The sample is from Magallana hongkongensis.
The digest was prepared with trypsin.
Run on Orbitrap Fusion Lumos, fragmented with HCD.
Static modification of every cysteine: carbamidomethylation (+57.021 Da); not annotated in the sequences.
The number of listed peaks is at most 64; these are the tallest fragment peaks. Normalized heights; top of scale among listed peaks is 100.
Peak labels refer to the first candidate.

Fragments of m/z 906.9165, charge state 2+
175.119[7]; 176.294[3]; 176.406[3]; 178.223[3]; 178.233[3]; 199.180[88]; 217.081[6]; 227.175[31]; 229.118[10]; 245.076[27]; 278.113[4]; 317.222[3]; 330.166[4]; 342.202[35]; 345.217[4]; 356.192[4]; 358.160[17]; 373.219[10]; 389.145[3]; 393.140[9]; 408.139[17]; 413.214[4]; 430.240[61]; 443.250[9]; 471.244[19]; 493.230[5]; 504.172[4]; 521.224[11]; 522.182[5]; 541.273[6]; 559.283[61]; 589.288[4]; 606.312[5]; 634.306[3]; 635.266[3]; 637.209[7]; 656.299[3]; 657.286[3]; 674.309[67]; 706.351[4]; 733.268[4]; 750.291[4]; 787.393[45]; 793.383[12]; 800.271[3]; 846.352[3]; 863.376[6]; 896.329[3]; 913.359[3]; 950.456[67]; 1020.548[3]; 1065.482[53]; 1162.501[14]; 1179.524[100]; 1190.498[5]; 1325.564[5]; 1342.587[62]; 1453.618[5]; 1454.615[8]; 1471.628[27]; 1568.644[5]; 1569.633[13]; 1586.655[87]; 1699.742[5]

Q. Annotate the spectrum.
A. y1 = 175.119 | y3 = 373.219 | y4 = 430.240 | y5 = 559.283 | y6 = 674.309 | y7 = 787.393 | y8 = 950.456 | y9 = 1065.482 | y10 = 1179.524 | y11 = 1342.587 | y12 = 1471.628 | y13 = 1586.655 | y14 = 1699.742 | b2 = 227.175 | b3 = 342.202 | b4 = 471.244 | b5 = 634.306 | b7 = 863.376 | y3-NH3 = 356.192 | y4-NH3 = 413.214 | y5-H2O = 541.273 | y6-H2O = 656.299 | y6-NH3 = 657.286 | y10-NH3 = 1162.501 | y11-NH3 = 1325.564 | y12-H2O = 1453.618 | y12-NH3 = 1454.615 | y13-H2O = 1568.644 | y13-NH3 = 1569.633 | b7-NH3 = 846.352 | a2 = 199.180 | a4 = 443.250 | a5 = 606.312 | DE-CO internal = 217.081 | ID internal = 229.118 | DE internal = 245.076 | YN internal = 278.113 | IDE internal = 358.160 | YND internal = 393.140 | DEY internal = 408.139 | IDEY internal = 521.224 | DEYN internal = 522.182

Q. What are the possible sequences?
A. IIDEYNDYIDEGPTR
Confidence: 0.99
Other candidates: none found

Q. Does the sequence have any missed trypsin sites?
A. Count: 0.

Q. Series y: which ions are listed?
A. y1, y3, y4, y5, y6, y7, y8, y9, y10, y11, y12, y13 and y14.

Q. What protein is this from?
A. Zonadhesin (CGI_10009870, K1PRI5, Magallana gigas), residues 287 to 301 (not unique: other genes encoding it, 1).

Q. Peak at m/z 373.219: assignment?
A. The ion y3 gives the peak at m/z 373.219; it corresponds to the last 3 residues (PTR), charge 1+.